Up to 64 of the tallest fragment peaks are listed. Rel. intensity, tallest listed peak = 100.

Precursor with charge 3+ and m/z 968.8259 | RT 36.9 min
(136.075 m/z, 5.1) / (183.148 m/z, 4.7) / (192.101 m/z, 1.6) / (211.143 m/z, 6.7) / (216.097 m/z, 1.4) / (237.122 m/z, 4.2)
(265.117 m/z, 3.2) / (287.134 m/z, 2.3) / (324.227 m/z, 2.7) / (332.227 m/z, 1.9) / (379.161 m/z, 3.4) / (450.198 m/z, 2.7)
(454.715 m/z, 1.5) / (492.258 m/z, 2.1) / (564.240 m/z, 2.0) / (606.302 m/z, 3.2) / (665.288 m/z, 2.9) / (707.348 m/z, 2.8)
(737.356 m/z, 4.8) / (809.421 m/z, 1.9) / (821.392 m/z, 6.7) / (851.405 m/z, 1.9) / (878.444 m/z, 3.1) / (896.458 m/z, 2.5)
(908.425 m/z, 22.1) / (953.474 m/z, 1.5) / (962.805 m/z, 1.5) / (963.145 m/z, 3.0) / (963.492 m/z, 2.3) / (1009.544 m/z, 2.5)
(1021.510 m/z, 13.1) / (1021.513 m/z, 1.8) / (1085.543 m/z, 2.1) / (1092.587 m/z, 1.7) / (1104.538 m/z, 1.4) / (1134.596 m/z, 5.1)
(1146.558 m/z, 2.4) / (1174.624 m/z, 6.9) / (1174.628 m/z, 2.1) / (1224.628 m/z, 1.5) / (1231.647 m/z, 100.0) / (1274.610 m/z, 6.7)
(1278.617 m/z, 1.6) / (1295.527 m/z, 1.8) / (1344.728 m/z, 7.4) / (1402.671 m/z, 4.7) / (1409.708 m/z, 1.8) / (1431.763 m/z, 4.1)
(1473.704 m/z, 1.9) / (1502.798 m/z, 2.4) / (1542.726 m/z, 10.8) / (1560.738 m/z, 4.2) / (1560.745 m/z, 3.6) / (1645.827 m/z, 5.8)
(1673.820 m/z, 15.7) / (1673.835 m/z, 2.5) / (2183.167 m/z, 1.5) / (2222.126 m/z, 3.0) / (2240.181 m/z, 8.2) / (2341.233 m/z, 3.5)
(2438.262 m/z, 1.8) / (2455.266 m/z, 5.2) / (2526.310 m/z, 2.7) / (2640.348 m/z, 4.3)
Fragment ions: 332.227 y2 | 492.258 y3 | 606.302 y4 | 707.348 y5 | 821.392 y6 | 908.425 y7 | 454.715 y7²⁺ | 1021.510 y8 | 1134.596 y9 | 1231.647 y10 | 1344.728 y11 | 1431.763 y12 | 1502.798 y13 | 2240.181 y19 | 2341.233 y20 | 2455.266 y21 | 2526.310 y22 | 2640.348 y23 | 265.117 b2 | 379.161 b3 | 450.198 b4 | 564.240 b5 | 665.288 b6 | 1146.558 b10 | 1274.610 b11 | 1402.671 b12 | 1473.704 b13 | 737.356 b13²⁺ | 1560.738 b14 | 1673.820 b15 | 2438.262 y21-NH3 | 1542.726 b14-H2O | 1278.617 b23-NH3²⁺ | 237.122 a2 | 1645.827 a15 | 963.145 p-NH3³⁺ | 183.148 int. LP-CO | 211.143 int. LP | 216.097 int. TN | 287.134 int. TNA | 324.227 int. LPL | 136.075 Imm-Y
ID: YTNANTPDRLQQASLPLLSNTNC(cam)K(cam)K - 0.70; alternatively YTNANTPDRLQQASLPLLSNTNC(cam)KK(cam) - 0.05

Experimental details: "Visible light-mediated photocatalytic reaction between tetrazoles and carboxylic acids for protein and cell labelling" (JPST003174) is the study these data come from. Peptides were generated by digestion with trypsin. Precursor fragmentation: HCD.